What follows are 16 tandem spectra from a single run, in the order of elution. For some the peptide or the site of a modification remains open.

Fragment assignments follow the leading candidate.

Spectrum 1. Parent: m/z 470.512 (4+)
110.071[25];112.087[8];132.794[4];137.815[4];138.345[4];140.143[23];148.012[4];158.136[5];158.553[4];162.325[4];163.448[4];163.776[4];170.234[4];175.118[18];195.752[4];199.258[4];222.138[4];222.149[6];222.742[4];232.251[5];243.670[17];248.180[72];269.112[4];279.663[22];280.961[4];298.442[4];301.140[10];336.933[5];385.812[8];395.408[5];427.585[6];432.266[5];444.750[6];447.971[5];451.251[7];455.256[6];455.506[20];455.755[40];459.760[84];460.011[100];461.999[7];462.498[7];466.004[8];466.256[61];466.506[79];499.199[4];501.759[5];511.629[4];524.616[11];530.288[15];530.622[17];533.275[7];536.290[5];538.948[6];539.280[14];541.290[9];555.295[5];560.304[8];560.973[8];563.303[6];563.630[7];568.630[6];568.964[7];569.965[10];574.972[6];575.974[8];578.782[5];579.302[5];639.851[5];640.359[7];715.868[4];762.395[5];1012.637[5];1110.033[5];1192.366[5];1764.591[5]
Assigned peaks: nothing assigned
Rank 1: unidentified

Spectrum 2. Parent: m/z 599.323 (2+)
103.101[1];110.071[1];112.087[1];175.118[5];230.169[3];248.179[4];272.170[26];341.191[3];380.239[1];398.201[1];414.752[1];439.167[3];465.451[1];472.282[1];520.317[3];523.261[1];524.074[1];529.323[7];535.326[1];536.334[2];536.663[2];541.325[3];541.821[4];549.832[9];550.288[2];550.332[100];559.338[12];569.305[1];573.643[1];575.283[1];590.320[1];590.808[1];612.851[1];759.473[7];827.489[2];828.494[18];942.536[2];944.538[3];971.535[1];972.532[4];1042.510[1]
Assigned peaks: nothing assigned
Rank 1: no confident match

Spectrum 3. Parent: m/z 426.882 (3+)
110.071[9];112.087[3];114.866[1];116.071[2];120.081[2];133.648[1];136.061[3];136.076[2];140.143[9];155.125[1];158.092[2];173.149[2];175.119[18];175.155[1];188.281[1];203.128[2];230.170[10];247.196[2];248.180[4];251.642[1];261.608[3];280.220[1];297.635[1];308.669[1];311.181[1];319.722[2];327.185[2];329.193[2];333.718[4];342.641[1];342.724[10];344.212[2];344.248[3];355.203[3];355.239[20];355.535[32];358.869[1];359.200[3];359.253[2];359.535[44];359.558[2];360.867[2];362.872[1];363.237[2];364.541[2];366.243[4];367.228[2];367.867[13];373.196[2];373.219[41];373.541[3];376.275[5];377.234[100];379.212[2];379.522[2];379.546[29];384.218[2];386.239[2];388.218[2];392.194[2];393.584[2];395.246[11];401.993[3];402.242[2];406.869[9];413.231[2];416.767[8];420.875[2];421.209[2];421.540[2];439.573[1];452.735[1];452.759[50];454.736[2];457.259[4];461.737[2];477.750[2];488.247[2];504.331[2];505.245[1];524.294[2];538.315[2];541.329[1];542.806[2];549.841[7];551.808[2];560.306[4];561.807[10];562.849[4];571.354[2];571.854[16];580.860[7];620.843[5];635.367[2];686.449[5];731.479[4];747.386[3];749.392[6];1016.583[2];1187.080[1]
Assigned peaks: nothing assigned
Rank 1: unassigned

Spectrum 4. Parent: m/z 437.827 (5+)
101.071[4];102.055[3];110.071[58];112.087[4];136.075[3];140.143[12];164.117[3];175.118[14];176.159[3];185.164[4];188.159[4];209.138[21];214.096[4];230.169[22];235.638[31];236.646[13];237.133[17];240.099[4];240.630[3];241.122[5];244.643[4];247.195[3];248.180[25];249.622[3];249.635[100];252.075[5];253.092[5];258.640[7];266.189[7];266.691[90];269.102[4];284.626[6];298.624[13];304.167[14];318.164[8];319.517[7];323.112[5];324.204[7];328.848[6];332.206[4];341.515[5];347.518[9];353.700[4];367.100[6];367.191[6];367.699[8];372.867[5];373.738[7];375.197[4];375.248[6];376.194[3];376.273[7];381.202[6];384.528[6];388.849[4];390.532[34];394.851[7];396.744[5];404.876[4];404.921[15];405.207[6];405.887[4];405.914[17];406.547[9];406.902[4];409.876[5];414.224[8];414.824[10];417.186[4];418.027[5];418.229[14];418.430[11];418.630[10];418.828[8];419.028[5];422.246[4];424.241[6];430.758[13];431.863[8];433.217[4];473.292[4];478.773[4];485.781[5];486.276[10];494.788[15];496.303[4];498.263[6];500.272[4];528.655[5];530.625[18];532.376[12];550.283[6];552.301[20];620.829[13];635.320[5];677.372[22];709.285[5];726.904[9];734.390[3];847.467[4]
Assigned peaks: nothing assigned
Rank 1: not identified

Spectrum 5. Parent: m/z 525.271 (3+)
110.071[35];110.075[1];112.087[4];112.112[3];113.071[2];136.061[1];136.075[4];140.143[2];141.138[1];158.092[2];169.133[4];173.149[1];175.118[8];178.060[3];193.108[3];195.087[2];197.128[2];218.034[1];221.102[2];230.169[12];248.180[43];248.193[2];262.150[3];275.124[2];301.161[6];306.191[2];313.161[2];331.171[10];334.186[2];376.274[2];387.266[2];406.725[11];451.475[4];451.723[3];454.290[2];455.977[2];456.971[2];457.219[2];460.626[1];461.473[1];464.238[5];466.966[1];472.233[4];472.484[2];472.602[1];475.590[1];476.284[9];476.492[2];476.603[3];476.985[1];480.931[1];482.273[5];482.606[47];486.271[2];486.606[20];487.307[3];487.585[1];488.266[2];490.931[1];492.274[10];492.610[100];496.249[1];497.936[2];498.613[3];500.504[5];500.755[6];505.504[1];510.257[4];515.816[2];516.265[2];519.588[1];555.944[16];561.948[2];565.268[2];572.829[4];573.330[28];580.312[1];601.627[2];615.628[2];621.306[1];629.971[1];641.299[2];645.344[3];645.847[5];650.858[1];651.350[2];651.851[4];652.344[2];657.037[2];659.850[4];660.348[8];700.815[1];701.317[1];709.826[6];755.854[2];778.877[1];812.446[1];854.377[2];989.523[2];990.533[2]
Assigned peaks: 175.118: y1, 262.150: y2, 387.266: b3++, 487.307: b5++, 515.816: b6++, 573.330: b7++, 158.092: y1-NH3, 331.171: y3-H3PO4, 580.312: y9-H3PO4++, 651.350: b9-H3PO4++, 492.610: p-H3PO4+++, 519.588: p-NH3+++, 112.087: imm(R-NH3), 230.169: tag ion, 651.851: b9-H3PO4++ iso1
Rank 1: [TMT6plex]-SVK[TMT6plex]AEGDS[Phospho]SR
Conf.: medium
Lower-ranked matches: [TMT6plex]-SVK[TMT6plex]AEGDSS[Phospho]R (very low)
The peaks do not settle the modification site.

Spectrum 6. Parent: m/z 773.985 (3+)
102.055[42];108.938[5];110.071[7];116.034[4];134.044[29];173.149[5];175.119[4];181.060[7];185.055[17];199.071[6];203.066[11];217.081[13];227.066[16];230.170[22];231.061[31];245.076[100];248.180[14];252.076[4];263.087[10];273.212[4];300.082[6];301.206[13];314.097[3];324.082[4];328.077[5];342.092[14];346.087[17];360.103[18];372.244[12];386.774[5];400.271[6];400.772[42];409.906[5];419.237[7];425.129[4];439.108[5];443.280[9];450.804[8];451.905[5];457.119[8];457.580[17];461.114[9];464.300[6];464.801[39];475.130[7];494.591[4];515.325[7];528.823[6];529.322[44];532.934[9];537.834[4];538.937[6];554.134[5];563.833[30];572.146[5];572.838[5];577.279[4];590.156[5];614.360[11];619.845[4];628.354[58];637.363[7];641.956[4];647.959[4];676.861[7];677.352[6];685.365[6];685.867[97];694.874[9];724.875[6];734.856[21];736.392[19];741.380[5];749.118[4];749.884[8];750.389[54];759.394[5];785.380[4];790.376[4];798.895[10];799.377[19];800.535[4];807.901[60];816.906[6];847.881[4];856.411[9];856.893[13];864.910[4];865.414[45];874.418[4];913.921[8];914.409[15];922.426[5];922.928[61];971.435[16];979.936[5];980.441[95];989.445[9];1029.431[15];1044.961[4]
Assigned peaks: nothing assigned
Rank 1: unidentified

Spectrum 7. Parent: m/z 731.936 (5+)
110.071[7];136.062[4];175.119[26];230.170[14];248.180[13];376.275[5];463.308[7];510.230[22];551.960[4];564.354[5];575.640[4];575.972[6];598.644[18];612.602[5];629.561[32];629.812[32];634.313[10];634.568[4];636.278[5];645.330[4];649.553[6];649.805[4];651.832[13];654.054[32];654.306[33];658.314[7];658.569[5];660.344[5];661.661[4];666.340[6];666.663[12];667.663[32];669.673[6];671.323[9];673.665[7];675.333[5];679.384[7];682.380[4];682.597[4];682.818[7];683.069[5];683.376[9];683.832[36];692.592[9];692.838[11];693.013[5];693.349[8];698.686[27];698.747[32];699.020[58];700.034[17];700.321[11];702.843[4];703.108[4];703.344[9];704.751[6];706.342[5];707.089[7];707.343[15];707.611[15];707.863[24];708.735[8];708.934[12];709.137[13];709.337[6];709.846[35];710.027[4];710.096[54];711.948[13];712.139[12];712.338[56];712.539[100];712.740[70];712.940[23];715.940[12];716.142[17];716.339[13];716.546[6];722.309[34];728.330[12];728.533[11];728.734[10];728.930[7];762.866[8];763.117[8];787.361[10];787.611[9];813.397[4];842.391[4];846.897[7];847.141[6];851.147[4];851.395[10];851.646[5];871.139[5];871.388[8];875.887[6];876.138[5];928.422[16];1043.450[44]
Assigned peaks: 175.119: y1, 510.230: y4, 722.309: y6, 813.397: b4, 928.422: b5, 1043.450: b6, 551.960: b9+++, 666.340: b3-H2O, 712.338: p-H3PO4^5, 728.330: p-H2O^5, 728.533: p-NH3^5, 110.071: imm(H), 230.170: tag ion, 712.539: p-H3PO4^5 iso1, 712.740: p-H3PO4^5 iso2, 712.940: p-H3PO4^5 iso3, 728.734: p-NH3^5 iso1, 728.930: p-NH3^5 iso2
Rank 1: [TMT6plex]-YYQEDDPK[TMT6plex]RPTAEGHSY[Phospho]RDSPDYGDR
Conf.: very low
Lower-ranked matches: [TMT6plex]-YYQEDDPK[TMT6plex]RPTAEGHSYRDS[Phospho]PDYGDR (very low); [TMT6plex]-YYQEDDPK[TMT6plex]RPTAEGHS[Phospho]YRDSPDYGDR (very low)
The peaks do not settle the modification site.

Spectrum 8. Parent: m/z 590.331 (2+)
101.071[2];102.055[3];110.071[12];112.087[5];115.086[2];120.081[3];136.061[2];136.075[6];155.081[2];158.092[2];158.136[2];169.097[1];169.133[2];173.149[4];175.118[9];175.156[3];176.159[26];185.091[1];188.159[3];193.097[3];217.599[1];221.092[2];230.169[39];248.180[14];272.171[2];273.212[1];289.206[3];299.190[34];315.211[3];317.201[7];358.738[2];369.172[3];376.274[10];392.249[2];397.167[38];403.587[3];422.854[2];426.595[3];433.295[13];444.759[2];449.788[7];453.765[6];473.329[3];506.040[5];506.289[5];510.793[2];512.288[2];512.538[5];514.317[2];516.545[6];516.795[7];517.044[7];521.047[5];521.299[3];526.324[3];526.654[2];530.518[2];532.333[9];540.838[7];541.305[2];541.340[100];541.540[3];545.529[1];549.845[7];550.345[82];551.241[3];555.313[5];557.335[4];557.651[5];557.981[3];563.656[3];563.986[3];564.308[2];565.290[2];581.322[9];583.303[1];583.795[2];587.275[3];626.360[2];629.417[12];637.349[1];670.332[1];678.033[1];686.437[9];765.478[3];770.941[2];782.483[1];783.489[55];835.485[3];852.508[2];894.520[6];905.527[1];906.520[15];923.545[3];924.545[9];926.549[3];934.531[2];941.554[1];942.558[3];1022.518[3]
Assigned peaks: nothing assigned
Rank 1: unknown

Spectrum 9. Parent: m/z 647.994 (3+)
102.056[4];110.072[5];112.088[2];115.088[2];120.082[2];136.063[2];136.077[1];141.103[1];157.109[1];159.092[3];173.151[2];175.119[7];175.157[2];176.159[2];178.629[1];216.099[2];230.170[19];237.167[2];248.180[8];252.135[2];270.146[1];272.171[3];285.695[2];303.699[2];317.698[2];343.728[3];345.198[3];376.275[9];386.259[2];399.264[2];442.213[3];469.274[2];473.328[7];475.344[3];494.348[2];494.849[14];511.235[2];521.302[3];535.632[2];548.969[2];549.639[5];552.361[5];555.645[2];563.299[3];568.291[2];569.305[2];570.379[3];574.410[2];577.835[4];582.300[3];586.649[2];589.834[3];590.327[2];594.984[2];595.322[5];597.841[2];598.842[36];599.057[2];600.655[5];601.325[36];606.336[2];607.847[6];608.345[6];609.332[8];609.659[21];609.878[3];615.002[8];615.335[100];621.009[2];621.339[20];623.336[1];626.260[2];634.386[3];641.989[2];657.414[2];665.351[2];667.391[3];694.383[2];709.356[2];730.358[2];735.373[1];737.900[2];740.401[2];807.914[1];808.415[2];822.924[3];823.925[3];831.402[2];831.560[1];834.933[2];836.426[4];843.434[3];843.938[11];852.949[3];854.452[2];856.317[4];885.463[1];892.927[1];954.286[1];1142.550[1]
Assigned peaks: nothing assigned
Rank 1: unidentified

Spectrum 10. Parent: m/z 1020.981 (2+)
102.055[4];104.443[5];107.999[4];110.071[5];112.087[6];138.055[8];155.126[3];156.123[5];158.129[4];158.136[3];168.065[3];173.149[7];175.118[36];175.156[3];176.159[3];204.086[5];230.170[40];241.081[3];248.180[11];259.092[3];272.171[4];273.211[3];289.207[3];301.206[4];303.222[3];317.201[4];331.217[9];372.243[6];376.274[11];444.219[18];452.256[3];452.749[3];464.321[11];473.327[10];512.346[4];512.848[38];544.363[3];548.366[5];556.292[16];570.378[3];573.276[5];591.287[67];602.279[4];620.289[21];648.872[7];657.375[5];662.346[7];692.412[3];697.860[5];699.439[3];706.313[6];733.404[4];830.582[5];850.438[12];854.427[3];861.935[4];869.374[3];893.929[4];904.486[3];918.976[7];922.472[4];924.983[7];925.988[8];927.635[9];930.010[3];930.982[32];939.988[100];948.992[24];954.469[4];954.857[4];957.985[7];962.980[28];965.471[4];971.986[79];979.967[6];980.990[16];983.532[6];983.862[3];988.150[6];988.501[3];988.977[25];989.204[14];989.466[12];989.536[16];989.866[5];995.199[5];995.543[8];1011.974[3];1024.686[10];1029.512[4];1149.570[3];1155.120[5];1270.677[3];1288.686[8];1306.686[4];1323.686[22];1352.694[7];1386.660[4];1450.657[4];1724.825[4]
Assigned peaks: 175.118: y1, 444.219: y4, 591.287: y5, 706.313: y6, 869.374: y7, 1323.686: y9, 662.346: y9++, 317.201: b1, 1450.657: b8, 573.276: y5-H2O, 620.289: b4-H3PO4, 1352.694: b8-H3PO4, 1386.660: b8-CH4SO, 289.207: a1, 971.986: p-H3PO4++, 988.977: p-CH4SO++, 1011.974: p-H2O++, 733.404: int. PK[TMT6plex]YD, 112.087: imm(R-NH3), 230.170: tag ion
Rank 1: [TMT6plex]-SM[Oxidation]SS[Phospho]PK[TMT6plex]YDFPGDR
Conf.: fairly high
Lower-ranked matches: [TMT6plex]-SM[Oxidation]S[Phospho]SPK[TMT6plex]YDFPGDR (very low)
The peaks do not settle the modification site.
Calculated mass: 2039.9429 Da | Order not shown by the fragments: M2-S4, P5-K6, P10-D12

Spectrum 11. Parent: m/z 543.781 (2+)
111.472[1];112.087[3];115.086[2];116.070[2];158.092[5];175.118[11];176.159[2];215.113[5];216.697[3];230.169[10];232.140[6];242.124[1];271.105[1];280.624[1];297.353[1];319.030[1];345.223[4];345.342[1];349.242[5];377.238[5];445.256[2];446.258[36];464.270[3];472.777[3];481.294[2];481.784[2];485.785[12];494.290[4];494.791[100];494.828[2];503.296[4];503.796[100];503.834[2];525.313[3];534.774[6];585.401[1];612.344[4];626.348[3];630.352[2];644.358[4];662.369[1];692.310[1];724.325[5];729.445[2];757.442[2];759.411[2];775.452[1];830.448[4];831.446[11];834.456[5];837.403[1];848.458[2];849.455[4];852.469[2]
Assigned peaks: 175.118: y1, 232.140: y2, 345.223: y3, 377.238: b1, 158.092: y1-NH3, 215.113: y2-NH3, 525.313: y5-H2O, 612.344: y6-H3PO4, 692.310: y6-H2O, 446.258: b2-H3PO4, 644.358: b4-H3PO4, 724.325: b4-H2O, 757.442: b5-H3PO4, 837.403: b5-H2O, 349.242: a1, 494.791: p-H3PO4++, 534.774: p-H2O++, 112.087: imm(R-NH3), 230.169: tag ion
Rank 1: [TMT6plex]-FS[Phospho]PTLGR
Conf.: medium
Lower-ranked matches: [TMT6plex]-FSPT[Phospho]LGR (very low)
The peaks do not settle the modification site.

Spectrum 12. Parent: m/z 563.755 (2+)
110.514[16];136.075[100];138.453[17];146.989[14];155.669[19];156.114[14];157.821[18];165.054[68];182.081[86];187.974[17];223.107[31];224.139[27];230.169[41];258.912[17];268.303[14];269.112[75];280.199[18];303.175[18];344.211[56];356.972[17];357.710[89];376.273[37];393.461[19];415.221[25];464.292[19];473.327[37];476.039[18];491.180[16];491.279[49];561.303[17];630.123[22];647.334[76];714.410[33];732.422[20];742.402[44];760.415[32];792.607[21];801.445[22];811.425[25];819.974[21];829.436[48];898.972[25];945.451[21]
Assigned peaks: nothing assigned
Rank 1: none found

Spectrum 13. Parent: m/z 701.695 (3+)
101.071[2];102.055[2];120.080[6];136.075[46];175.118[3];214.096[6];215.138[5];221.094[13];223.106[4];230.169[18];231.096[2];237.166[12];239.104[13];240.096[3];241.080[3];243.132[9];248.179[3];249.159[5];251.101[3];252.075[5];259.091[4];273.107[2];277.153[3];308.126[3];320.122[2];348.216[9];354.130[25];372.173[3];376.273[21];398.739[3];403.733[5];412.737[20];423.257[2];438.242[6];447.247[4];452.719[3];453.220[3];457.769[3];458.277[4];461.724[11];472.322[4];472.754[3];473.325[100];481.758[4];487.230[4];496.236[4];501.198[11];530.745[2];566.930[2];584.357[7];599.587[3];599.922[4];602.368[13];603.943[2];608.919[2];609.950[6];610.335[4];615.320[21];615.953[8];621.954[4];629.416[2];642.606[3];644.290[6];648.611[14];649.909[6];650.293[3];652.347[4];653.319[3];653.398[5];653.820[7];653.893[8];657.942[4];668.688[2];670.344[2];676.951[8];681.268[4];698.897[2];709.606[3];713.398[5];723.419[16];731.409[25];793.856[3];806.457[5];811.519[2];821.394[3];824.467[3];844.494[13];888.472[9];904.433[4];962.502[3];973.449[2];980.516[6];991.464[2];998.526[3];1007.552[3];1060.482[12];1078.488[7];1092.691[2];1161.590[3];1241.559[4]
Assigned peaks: nothing assigned
Rank 1: unidentified

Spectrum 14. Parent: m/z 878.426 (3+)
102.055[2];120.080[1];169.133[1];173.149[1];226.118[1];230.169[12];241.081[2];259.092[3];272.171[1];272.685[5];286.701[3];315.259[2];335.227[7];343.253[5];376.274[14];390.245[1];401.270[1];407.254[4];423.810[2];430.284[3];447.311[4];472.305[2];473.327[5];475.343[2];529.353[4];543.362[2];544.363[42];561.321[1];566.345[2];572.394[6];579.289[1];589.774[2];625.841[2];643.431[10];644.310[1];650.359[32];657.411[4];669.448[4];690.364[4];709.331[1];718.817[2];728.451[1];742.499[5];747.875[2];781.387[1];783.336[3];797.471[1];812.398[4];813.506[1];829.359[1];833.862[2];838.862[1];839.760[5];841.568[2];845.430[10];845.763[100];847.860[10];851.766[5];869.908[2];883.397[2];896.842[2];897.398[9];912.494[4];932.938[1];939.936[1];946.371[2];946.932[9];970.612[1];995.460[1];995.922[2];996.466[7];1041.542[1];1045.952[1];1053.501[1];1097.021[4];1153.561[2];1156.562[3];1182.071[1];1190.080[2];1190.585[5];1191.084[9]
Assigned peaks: nothing assigned
Rank 1: none found

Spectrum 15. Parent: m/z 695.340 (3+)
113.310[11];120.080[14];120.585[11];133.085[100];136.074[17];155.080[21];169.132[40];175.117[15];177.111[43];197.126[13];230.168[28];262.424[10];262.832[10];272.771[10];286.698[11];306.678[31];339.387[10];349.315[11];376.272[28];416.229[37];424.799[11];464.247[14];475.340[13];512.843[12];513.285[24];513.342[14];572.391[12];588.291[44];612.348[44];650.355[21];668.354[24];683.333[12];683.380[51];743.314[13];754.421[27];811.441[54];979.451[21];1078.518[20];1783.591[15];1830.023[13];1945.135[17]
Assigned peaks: 175.117: y1, 650.355: y5, 416.229: b2, 513.285: b3, 612.348: b4, 683.380: b5, 754.421: b6, 811.441: b7, 979.451: y8-H3PO4, 1078.518: y9-H3PO4, 588.291: y10-H3PO4++, 120.080: imm(F), 230.168: tag ion
Rank 1: [TMT6plex]-ADPVAAGPVS[Phospho]EMFNTIR
Conf.: fairly high
Lower-ranked matches: none close
Calculated mass: 2083.0012 Da | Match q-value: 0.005 | Order not shown by the fragments: A1-D2, P8-M12, F13-I16

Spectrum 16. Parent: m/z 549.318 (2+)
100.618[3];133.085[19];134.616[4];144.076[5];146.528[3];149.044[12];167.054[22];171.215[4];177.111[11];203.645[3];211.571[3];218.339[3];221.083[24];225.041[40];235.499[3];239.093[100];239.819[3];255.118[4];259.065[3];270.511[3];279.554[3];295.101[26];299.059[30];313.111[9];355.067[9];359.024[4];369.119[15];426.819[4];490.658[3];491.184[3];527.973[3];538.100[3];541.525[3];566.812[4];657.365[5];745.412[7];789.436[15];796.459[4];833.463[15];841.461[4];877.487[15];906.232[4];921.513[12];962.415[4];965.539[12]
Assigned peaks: nothing assigned
Rank 1: unassigned

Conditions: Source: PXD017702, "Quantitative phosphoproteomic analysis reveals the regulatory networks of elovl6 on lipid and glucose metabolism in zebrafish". The material is from Danio rerio. The study asks how loss of the fatty acid elongase elovl6 rewires lipid and glucose metabolism in zebrafish liver. Livers of wild-type and elovl6 knockout fish (three fish pooled per sample, three samples per genotype) were analysed by transcriptomics, TMT proteomics and TMT phosphoproteomics. These runs are high-pH fractions of one TMT-labelled, phosphopeptide-enriched pool holding both genotypes. Recorded for this sample: material: liver; extract: IMAC phosphopeptide enrichment; tmt mix: wild type and elovl6 knockout livers. Enzyme: trypsin. Fragmentation: HCD; instrument: Q Exactive Plus.